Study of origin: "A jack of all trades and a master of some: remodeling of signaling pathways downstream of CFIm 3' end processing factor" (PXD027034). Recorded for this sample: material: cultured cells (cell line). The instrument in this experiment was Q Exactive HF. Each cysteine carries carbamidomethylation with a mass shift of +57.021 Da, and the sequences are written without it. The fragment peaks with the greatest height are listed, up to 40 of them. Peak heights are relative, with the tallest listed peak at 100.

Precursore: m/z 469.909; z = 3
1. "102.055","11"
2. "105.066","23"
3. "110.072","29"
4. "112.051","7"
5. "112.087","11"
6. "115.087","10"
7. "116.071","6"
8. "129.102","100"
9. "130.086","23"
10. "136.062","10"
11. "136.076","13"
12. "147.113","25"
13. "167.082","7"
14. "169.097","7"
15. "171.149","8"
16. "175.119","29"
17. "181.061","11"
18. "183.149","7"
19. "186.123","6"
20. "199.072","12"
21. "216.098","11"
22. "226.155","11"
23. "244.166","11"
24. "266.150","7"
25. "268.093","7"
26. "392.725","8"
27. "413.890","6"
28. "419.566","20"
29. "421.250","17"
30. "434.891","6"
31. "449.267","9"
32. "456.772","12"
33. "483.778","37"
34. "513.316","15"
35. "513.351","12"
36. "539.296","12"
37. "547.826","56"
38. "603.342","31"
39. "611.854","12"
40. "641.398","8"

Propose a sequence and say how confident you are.
SQS(ph)LNREPLRK [secure, 99%]

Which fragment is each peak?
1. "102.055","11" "E immonium"
2. "105.066","23" "?"
3. "110.072","29" "?"
4. "112.051","7" "?"
5. "112.087","11" "R-NH3 immonium"
6. "115.087","10" "?"
7. "116.071","6" "?"
8. "129.102","100" "y1-H2O"
9. "130.086","23" "y1-NH3"
10. "136.062","10" "?"
11. "136.076","13" "?"
12. "147.113","25" "y1"
13. "167.082","7" "?"
14. "169.097","7" "?"
15. "171.149","8" "?"
16. "175.119","29" "?"
17. "181.061","11" "?"
18. "183.149","7" "?"
19. "186.123","6" "?"
20. "199.072","12" "b2-NH3"
21. "216.098","11" "b2"
22. "226.155","11" "?"
23. "244.166","11" "?"
24. "266.150","7" "?"
25. "268.093","7" "?"
26. "392.725","8" "?"
27. "413.890","6" "?"
28. "419.566","20" "?"
29. "421.250","17" "?"
30. "434.891","6" "?"
31. "449.267","9" "?"
32. "456.772","12" "y7++"
33. "483.778","37" "?"
34. "513.316","15" "y8++"
35. "513.351","12" "y4"
36. "539.296","12" "?"
37. "547.826","56" "y9-H3PO4++"
38. "603.342","31" "?"
39. "611.854","12" "y10-H3PO4++"
40. "641.398","8" "?"

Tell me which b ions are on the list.
b2.

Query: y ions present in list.
y1, y4, y7 and y8.

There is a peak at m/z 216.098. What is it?
m/z 216.098 is identified as b2, representing the first 2 residues (SQ), charge 1+.

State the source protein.
Lebercilin (LCA5, Q86VQ0), residues 85 to 95.